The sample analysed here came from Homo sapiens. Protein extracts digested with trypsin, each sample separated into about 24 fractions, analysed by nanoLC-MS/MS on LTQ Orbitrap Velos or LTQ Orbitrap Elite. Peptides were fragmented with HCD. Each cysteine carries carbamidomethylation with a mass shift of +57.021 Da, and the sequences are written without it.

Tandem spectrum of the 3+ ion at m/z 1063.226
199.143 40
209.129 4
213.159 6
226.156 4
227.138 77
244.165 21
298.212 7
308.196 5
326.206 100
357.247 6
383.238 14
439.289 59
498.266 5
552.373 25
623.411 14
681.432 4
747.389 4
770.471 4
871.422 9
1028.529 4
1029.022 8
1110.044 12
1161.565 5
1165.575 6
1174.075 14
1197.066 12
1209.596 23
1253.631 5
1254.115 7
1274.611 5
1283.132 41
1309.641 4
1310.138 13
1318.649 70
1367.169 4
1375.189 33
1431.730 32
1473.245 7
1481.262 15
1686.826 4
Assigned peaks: y14 (1686.826); y17(2+) (1028.529); y18(2+) (1110.044); y19(2+) (1174.075); y20(2+) (1209.596); y21(2+) (1283.132); y22(2+) (1318.649); y23(2+) (1375.189); y24(2+) (1431.730); y25(2+) (1481.262); b2 (227.138); b3 (326.206); b4 (439.289); b5 (552.373); b6 (623.411); b7 (770.471); y19-NH3(2+) (1165.575); y21-NH3(2+) (1274.611); y22-H2O(2+) (1309.641); y22-NH3(2+) (1310.138); b2-H2O (209.129); b3-H2O (308.196); a2 (199.143); a3 (298.212); int LV (213.159); y17(2+) iso1 (1029.022)
Proposed peptide: [+42.0106]-ALVLIAFAQYLQQCPFEDHVKLVNEVT
Est. probability: 90%
Calculated monoisotopic mass: 3186.6424 Da
Intensity explained: 85%
Organism: Homo sapiens
Residues whose order the peaks leave open: A1-L2, L11-Q13, C14-T27